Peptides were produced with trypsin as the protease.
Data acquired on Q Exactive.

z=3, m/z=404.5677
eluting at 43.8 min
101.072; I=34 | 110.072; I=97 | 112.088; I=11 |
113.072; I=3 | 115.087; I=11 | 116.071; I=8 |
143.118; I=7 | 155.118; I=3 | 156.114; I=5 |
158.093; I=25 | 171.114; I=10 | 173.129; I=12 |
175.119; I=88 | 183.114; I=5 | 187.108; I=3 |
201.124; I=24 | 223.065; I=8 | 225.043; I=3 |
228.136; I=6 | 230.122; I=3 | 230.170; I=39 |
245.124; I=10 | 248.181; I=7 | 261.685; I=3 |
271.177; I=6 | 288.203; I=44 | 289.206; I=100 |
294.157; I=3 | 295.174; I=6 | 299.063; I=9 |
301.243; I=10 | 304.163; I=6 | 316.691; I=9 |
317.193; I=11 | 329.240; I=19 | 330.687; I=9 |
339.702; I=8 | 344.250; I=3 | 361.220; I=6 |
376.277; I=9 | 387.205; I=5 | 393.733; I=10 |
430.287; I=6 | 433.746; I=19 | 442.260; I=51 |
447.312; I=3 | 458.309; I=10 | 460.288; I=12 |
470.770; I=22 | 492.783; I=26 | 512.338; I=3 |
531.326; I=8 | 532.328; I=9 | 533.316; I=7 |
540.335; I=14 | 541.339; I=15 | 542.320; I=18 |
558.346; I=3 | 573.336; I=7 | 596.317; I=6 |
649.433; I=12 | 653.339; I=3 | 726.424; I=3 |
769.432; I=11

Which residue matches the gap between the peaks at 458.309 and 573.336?
Subtraction gives 115.027, which matches the residue mass of aspartate (D) (115.027).

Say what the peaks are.
y1 +R = 175.119 | y2 +L = 288.203 | y4 +AV = 458.309 | y5 +D = 573.336 | y7(2+) +GR = 393.733 | y8(2+) +P = 442.260 | y9(2+) +T = 492.783 | y10(2+) +V = 542.320 | b3 +GAV = 228.136 | y1-NH3 = 158.093 | y2-NH3 = 271.177 | y7-NH3 = 769.432 | y8-NH3(2+) = 433.746 | y10-H2O(2+) = 533.316 | a2 = 101.072 | int(PGRDAV) = 596.317 | imm. R-NH3 = 112.088

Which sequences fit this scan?
- GAVTPGRDAVLR (confidence 0.99)